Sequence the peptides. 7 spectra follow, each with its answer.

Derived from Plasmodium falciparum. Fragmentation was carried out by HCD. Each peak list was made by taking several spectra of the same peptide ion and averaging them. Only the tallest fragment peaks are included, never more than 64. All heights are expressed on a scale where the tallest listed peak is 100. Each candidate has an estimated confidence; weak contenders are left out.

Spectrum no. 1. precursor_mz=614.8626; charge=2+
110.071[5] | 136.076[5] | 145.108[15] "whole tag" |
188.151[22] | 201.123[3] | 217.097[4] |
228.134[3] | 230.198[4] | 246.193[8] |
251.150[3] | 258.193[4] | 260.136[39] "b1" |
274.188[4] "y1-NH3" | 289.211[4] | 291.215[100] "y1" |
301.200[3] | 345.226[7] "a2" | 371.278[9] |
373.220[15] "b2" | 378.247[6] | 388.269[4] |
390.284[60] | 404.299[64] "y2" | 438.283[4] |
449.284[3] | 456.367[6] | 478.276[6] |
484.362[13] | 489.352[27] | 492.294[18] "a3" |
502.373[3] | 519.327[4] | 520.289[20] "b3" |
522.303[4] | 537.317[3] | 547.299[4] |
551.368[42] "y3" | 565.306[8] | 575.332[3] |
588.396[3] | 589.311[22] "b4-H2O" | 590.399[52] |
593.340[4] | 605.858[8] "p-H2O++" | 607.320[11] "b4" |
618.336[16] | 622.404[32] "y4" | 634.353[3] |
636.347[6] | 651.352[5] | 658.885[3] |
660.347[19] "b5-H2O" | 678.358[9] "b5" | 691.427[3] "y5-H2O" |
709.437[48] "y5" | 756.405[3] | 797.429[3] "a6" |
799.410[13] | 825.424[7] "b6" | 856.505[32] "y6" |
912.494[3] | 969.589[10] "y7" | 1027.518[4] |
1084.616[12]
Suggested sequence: [iTRAQ4plex]-DIFSAFLK[iTRAQ4plex] (confident, 99%)
Theoretical neutral mass: 1227.7107 Da
Order not fixed by the main ion series: none

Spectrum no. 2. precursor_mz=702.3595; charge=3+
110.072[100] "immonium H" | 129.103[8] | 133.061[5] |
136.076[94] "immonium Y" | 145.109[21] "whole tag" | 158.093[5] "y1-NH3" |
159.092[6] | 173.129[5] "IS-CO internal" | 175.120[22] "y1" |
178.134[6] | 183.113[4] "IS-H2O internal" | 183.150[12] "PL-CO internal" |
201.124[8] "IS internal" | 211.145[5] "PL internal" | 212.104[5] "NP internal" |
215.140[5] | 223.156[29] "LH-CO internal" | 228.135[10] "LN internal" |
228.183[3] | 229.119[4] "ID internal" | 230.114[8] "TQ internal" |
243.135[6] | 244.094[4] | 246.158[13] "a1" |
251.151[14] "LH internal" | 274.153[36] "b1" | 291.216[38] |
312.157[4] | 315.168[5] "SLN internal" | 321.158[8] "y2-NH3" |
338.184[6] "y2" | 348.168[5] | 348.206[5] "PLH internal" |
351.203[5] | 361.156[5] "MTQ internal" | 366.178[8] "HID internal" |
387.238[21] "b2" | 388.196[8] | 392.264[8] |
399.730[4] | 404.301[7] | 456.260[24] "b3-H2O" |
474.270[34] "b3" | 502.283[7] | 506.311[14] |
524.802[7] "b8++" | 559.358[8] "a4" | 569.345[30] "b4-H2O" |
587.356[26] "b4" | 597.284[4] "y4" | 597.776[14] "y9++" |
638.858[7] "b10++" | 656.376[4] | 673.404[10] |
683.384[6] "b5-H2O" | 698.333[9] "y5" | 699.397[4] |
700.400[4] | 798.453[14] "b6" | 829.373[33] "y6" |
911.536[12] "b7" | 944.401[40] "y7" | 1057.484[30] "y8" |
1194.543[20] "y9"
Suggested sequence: [iTRAQ4plex]-EISLNPLHIDMTQMYR (confident, 99%)
Theoretical neutral mass: 2104.0567 Da
Order not fixed by the main ion series: N5-P6, Q13-M14

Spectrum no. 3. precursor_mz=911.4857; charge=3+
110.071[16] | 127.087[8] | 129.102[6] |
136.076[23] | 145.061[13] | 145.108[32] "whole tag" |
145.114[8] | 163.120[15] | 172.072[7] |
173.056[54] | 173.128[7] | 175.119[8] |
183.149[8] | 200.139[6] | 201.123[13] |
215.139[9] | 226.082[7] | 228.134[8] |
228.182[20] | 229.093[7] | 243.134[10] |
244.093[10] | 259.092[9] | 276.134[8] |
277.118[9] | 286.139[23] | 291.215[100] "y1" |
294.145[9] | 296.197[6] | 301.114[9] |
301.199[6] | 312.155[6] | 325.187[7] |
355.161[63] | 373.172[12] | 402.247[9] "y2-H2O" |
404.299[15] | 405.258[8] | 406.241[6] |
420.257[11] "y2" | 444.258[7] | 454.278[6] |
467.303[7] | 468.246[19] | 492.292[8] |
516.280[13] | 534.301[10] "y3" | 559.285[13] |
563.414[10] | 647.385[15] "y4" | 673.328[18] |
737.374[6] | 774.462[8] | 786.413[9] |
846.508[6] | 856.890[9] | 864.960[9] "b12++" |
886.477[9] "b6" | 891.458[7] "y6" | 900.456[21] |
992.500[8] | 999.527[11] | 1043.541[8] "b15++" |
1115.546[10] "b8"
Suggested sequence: [iTRAQ4plex]-EIDRLDNDINNK[iTRAQ4plex]IEDINEK[iTRAQ4plex] (probable, 90%)
Theoretical neutral mass: 2731.4354 Da
Order not fixed by the main ion series: E1-D6, N7-D8, I9-K12, E14-D15

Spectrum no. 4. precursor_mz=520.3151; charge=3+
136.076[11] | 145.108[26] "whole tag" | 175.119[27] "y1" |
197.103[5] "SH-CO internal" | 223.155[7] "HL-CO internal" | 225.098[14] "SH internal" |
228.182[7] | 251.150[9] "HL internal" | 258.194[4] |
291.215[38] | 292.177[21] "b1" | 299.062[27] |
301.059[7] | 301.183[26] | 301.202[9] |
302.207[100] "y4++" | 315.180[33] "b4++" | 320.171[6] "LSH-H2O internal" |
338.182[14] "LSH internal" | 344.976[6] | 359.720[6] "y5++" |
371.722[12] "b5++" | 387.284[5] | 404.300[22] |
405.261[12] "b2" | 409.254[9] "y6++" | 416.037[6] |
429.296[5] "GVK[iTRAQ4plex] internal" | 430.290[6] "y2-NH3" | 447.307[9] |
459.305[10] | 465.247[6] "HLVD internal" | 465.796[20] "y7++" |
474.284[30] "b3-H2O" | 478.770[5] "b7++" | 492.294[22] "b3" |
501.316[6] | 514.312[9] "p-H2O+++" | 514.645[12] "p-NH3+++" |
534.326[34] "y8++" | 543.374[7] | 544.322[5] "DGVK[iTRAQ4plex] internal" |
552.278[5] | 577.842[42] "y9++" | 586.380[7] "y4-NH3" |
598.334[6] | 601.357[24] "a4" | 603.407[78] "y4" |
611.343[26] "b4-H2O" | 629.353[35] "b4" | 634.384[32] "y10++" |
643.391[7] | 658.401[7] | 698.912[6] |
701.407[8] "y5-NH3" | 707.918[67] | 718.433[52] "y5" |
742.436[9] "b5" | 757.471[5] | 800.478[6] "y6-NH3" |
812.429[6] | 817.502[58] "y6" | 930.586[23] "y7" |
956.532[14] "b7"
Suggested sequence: [iTRAQ4plex]-FLSHLVDGVK[iTRAQ4plex]R (confident, 99%)
Theoretical neutral mass: 1557.9235 Da
Order not fixed by the main ion series: G8-K10

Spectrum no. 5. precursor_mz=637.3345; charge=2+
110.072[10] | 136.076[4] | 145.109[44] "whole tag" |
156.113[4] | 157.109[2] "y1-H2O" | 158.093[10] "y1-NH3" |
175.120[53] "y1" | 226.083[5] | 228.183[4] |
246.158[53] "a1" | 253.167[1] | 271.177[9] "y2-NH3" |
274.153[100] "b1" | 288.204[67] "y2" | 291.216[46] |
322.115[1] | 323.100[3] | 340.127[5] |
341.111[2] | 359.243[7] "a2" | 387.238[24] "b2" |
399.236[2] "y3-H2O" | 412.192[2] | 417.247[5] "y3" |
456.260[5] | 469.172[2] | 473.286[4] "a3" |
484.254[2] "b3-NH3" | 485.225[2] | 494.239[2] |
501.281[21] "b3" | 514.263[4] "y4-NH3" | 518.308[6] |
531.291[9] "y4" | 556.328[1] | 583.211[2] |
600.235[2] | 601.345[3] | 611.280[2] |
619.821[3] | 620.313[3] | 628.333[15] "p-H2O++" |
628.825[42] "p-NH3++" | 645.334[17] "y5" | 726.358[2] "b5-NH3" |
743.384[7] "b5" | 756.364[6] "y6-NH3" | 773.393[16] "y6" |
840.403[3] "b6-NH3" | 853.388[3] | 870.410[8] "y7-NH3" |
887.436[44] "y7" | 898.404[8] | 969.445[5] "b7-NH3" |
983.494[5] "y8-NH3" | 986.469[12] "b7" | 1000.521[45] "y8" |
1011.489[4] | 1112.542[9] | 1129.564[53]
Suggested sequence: [iTRAQ4plex]-EINQNNEIR (confident, 99%)
Theoretical neutral mass: 1272.6544 Da
Order not fixed by the main ion series: none

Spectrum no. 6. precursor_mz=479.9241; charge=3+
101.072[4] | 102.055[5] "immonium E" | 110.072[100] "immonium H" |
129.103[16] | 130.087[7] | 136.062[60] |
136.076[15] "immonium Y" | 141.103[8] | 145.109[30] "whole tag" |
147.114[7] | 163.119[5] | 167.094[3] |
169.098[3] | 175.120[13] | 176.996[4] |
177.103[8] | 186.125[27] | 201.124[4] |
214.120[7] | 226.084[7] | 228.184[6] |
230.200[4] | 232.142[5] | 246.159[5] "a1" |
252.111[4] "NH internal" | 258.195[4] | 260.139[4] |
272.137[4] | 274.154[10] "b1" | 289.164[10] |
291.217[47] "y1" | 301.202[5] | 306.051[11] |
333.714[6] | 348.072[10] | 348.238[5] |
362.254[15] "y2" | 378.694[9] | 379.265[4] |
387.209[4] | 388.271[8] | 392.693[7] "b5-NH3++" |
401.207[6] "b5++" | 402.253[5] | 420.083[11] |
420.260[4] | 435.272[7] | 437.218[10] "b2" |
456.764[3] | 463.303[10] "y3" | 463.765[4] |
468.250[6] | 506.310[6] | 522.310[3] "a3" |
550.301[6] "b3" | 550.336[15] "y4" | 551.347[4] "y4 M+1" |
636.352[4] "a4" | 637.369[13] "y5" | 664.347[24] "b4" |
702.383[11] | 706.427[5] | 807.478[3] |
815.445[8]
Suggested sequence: [iTRAQ4plex]-EYLNHSSTAK[iTRAQ4plex] (confident, 99%)
Theoretical neutral mass: 1436.7503 Da
Order not fixed by the main ion series: none

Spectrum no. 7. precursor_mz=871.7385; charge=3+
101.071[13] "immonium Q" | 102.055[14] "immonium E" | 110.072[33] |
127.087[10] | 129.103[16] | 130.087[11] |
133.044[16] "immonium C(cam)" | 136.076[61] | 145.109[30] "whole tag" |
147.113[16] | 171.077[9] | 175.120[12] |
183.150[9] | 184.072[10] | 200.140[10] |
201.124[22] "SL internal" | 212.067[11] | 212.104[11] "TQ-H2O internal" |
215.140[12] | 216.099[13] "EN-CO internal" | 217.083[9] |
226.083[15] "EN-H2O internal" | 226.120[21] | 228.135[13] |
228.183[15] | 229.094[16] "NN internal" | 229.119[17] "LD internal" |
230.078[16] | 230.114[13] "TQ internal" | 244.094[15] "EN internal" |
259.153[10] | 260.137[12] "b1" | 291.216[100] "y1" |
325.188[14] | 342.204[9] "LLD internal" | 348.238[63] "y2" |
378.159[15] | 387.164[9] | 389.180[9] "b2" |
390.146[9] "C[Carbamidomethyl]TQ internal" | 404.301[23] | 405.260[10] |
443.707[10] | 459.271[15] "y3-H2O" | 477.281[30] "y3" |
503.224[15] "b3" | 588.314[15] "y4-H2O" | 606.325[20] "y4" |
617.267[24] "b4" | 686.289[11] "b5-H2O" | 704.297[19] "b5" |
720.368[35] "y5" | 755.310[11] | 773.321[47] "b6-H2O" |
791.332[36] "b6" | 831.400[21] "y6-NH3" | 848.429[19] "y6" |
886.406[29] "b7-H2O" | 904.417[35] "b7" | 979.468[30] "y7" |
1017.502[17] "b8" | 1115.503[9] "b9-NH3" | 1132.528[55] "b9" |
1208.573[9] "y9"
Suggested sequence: [iTRAQ4plex]-DENNSSLLDIC[Carbamidomethyl]TQMQNEEGK[iTRAQ4plex] (confident, 99%)
Theoretical neutral mass: 2612.1938 Da
Order not fixed by the main ion series: I10-C11, T12-Q13